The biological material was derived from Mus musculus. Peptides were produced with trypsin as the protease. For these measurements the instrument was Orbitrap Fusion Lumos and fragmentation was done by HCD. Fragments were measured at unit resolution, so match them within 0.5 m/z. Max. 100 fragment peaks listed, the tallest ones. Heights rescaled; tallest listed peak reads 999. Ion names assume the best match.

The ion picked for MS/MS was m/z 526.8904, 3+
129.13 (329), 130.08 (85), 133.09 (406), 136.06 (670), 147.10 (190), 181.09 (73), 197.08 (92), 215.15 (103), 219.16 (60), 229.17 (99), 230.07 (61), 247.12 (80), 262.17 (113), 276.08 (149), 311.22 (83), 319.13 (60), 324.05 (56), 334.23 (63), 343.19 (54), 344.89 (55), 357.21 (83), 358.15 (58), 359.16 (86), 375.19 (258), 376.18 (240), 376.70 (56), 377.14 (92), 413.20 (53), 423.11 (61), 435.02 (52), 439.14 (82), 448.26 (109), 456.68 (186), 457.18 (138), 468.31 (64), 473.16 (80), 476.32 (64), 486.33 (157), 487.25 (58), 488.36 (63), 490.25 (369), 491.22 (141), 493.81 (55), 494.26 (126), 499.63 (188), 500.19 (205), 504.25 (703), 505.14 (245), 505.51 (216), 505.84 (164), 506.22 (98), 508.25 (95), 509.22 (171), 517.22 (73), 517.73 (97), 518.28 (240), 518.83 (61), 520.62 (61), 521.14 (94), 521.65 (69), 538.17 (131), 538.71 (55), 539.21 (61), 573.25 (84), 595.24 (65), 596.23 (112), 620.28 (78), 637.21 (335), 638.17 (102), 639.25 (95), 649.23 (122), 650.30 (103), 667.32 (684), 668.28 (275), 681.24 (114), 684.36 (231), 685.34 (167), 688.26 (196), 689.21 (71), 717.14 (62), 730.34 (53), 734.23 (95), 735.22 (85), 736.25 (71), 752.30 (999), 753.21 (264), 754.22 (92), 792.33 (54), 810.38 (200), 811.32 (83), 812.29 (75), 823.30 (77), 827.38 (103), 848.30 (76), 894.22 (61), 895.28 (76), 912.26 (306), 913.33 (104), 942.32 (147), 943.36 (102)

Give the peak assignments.
147.10 y1 +K | 262.17 y2 +D | 376.18 y3 +N | 490.25 y4 +N | 637.21 y5 +M[+15.9949] | 319.13 y5(2+) | 752.30 y6 +D | 376.70 y6(2+) | 912.26 y7 +C[+57.0215] | 456.68 y7(2+) | 538.17 y8(2+) +Y | 276.08 b2 +KF | 375.19 b3 +V | 504.25 b4 +E | 667.32 b5 +Y | 334.23 b5(2+) | 827.38 b6 +C[+57.0215] | 942.32 b7 +D | 129.13 y1-H2O | 359.16 y3-NH3 | 473.16 y4-NH3 | 895.28 y7-NH3 | 357.21 b3-H2O | 521.14 p-H2O(3+) | 136.06 immonium Y | 491.22 y4+i | 505.14 b4+i | 638.17 y5+i | 668.28 b5+i | 753.21 y6+i | 913.33 y7+i | 943.36 b7+i

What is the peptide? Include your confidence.
KFVEYC[+57.0215]DM[+15.9949]NNDK (0.99)